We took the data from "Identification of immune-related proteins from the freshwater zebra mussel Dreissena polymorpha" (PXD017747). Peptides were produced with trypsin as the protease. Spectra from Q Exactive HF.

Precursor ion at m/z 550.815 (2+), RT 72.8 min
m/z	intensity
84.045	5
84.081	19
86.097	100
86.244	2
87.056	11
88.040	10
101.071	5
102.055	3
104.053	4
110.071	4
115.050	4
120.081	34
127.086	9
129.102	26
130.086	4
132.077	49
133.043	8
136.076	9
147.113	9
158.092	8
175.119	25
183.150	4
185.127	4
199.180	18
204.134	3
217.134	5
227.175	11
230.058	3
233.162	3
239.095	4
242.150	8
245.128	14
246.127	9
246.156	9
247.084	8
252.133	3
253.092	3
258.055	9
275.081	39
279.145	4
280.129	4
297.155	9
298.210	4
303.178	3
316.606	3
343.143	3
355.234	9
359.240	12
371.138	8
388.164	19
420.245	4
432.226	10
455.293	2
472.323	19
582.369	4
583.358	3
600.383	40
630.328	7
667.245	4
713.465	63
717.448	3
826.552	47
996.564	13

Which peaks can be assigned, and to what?
175.119 = y1 | 246.156 = y2 | 359.240 = y3 | 472.323 = y4 | 600.383 = y5 | 713.465 = y6 | 826.552 = y7 | 275.081 = b2 | 388.164 = b3 | 158.092 = y1-NH3 | 455.293 = y4-NH3 | 583.358 = y5-NH3 | 258.055 = b2-NH3 | 371.138 = b3-NH3 | 87.056 = a1 | 247.084 = a2 | 185.127 = int(LA) | 199.180 = int(LL-CO) | 227.175 = int(LL) | 242.150 = int(LQ) | 298.210 = int(ILA) | 355.234 = int(LLQ) | 84.045 = imm Q-NH3 | 86.097 = imm L/I | 101.071 = imm Q | 133.043 = imm C(cam)

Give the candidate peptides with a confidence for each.
NC(cam)LLQILAR [99%]

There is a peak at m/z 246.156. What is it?
The peak at m/z 246.156 belongs to y2, i.e. the last 2 residues (AR), charge 1+.

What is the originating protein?
PH domain-containing protein (DPMN_073221, A0A9D4HCZ6), residues 78 to 86.

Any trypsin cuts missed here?
Count: 0.